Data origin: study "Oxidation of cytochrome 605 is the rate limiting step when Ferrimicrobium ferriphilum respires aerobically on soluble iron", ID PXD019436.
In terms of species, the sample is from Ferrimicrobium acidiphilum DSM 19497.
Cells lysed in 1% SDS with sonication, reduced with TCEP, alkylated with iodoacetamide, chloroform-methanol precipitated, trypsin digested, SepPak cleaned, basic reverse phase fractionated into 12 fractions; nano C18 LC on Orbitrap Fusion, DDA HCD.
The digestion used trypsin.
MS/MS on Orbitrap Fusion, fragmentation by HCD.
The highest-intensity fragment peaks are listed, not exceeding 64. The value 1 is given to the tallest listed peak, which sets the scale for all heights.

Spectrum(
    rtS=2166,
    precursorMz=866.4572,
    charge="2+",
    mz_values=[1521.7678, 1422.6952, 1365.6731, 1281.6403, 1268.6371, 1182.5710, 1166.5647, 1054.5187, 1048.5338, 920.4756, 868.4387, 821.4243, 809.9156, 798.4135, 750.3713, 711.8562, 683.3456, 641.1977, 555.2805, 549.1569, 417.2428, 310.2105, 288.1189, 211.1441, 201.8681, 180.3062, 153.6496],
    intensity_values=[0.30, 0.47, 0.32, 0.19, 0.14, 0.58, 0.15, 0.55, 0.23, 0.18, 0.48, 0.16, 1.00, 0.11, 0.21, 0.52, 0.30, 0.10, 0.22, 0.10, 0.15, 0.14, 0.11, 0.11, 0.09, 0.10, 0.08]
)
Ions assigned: 417.2428 -> y3+ +EIR | 750.3713 -> y6+ +FAD | 821.4243 -> y7+ +A | 920.4756 -> y8+ +V | 1048.5338 -> y9+ +Q | 1268.6371 -> y11+ +GY | 1365.6731 -> y12+ +P | 683.3456 -> y12++ | 1422.6952 -> y13+ +G | 711.8562 -> y13++ | 1521.7678 -> y14+ +V | 809.9156 -> y15++ +P | 211.1441 -> b2+ +IP | 310.2105 -> b3+ +V
Likeliest peptide: IPVGPGYQVAFADEIR, probability 99%
Formula: C80H122N20O23; Calculated mass: 1730.8992 Da; Precursor error: +0.4 ppm; Share of listed intensity explained: 60%; Backbone bonds with an ion: 10 of 15